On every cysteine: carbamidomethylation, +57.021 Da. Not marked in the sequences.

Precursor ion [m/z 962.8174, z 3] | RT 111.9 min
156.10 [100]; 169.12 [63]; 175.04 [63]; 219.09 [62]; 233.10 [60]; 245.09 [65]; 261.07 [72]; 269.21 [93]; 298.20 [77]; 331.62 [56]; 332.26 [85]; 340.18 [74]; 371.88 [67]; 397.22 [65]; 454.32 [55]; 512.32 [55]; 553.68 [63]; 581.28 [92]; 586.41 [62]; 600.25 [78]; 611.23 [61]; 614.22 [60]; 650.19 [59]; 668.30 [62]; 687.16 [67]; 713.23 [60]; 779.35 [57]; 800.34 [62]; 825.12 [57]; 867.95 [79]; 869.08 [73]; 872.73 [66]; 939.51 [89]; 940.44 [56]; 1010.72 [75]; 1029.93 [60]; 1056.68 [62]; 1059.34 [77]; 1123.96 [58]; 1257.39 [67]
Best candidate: FLAPEIEAAATMVGTGAM[Oxidation]VAAAESAIGALH
Probability: 0.45
Lower-ranked matches: FLAPEIEAAATM[Oxidation]VGTGAMVAAAESAIGALH (0.45)
Neutral mass: 2885.430 Da
Annotated peaks for the first candidate:
156.10: y1
269.21: y2
581.28: y6
939.51: y10
332.26: b3
1010.72: y11
340.18: y3
261.07: b2
397.22: y4
668.30: y7
800.34: b7
233.10: a2
940.44: y10 M+1

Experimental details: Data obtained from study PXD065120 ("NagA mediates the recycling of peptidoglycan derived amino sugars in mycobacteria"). Taxonomy: Mycolicibacterium smegmatis. Conditions of this sample: material: whole cells; medium: Middlebrook 7H9; time: mid-exponential phase (OD600 0.8); genotype: nagA deletion mutant. Proteins were digested with trypsin. Analysis was carried out on Orbitrap Fusion. The fragment scans are low resolution (about ±0.5 m/z).